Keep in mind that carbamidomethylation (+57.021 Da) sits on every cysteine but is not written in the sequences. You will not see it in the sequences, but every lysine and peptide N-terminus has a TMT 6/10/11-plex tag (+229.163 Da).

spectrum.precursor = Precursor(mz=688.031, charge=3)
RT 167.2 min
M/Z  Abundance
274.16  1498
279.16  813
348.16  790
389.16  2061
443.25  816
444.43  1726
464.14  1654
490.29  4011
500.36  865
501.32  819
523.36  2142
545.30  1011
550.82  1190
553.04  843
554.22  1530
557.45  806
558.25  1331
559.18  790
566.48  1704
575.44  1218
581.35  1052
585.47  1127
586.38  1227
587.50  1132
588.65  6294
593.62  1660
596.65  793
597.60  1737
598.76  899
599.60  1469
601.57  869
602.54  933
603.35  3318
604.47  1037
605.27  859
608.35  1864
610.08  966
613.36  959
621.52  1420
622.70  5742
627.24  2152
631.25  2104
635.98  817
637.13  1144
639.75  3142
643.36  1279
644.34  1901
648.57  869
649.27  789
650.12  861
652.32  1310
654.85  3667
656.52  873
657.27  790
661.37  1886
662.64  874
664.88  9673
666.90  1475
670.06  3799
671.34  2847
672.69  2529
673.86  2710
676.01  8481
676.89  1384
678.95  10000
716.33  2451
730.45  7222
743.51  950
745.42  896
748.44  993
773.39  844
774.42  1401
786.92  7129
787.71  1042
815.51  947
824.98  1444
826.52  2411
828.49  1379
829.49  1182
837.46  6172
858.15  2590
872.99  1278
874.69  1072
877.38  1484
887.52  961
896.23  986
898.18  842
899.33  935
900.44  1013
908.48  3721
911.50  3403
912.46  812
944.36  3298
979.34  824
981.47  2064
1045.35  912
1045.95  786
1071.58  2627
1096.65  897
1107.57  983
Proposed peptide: EGTQEEAASTLLLTDVR 90%
Formula: C84[13C]4H149N22[15N]O33 | Monoisotopic mass: 2061.0793 Da | Explained intensity: 28% | Bonds covered: 9 of 16 | Source protein: GH3 domain containing (Ghdc, D3ZX06) | Protein positions: 326-342 | Neutral mass: 2061.071 Da
Peak identities: b11-H2O^2 (664.88), b12^2 (730.45), b13^2 (786.92), b14^2 (837.46), y4 (490.29), y5 (603.35), b16^2 (944.36), b11^2 (673.86), y6 (716.33), b8^2 (523.36), y3 (389.16), y2 (274.16), b5 (774.42), y5+i (604.47), y14^2 (773.39)

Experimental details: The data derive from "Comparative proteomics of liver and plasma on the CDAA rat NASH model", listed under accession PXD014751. Taxonomy: Rattus norvegicus. The digest was prepared with trypsin. Fragmentation by CID; spectra measured on Orbitrap Fusion Lumos. Low-resolution MS/MS; allow 0.5 m/z on fragment masses.